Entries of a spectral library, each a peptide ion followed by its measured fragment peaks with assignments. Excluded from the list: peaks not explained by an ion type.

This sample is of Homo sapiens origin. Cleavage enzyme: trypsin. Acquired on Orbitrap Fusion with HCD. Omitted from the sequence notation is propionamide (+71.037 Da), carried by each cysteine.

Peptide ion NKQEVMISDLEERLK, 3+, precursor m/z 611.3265
129.103 / 999 y1-H2O; 989.529 / 805 y8; 674.387 / 419 y5; 787.475 / 353 y6;
730.356 / 321 b6; 545.344 / 312 y4; 130.087 / 266 y1-NH3; 599.316 / 266 b5;
902.497 / 262 y7; 201.124 / 251 internal IS; 226.119 / 234 b2-NH3; 147.113 / 231 y1;
173.129 / 210 internal IS-CO; 1102.614 / 167 y9; 357.179 / 154 internal QEV; 258.109 / 149 internal QE;
243.145 / 143 b2; 1233.665 / 138 y10; 500.247 / 123 b4; 416.300 / 121 y3;
713.322 / 119 b6-NH3; 229.119 / 101 internal EV; 1045.508 / 96 b9; 495.265 / 92 y8++;
843.435 / 90 b7; 394.238 / 90 y6++; 656.376 / 85 y5-H2O; 786.912 / 79 y13-NH3++;
371.205 / 79 b3; 582.293 / 76 b5-NH3; 225.135 / 70 b2-H2O; 971.516 / 62 y8-H2O;
260.198 / 57 y2; 488.219 / 56 internal QEVM; 360.160 / 56 internal EVM; 795.406 / 53 y13++;
240.097 / 49 internal QE-H2O; 183.113 / 46 internal IS-H2O; 230.113 / 45 internal QE-CO
Match confidence: 99%